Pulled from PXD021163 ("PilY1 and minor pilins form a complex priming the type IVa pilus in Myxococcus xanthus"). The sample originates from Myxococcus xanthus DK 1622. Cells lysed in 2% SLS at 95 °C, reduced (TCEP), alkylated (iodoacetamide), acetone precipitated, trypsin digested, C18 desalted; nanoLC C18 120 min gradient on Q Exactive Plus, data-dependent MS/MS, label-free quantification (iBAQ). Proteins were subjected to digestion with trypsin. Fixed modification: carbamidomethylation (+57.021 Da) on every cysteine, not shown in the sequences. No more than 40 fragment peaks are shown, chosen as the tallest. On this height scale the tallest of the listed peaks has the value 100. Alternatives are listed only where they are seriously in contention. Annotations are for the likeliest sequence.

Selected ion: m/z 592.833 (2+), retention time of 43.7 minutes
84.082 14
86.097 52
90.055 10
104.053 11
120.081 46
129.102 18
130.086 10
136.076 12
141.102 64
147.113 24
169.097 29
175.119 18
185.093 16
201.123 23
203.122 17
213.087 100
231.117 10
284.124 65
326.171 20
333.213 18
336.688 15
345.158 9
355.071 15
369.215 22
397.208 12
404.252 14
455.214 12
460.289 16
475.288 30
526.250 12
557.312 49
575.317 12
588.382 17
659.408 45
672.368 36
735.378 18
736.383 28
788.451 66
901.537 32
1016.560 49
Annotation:
- 213.087: internal PD
- 788.451: y8
- 284.124: b3
- 141.102: a2
- 86.097: immonium L/I
- 557.312: y11(2+)
- 1016.560: y10
- 659.408: y7
- 901.537: y9
- 475.288: y5
- 169.097: b2
- 147.113: y1
- 369.215: a4
- 326.171: internal PDI
- 129.102: y1-H2O
- 333.213: y3
- 185.093: internal PD-CO
- 84.082: immonium K-NH3
- 404.252: y4
- 455.214: internal PDIE
- 526.250: b5
- 397.208: b4
- 130.086: y1-NH3
Candidate: APDIEALAASVK
Confidence: 90%
PTMs: none; Elemental formula: C52H89N13O18; Theoretical neutral mass: 1183.6449 Da; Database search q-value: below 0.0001; Protein: Glycerol kinase (glpK, Q1CXI5); Species: Myxococcus xanthus; Residues the ladder does not order: A6-L7, S10-V11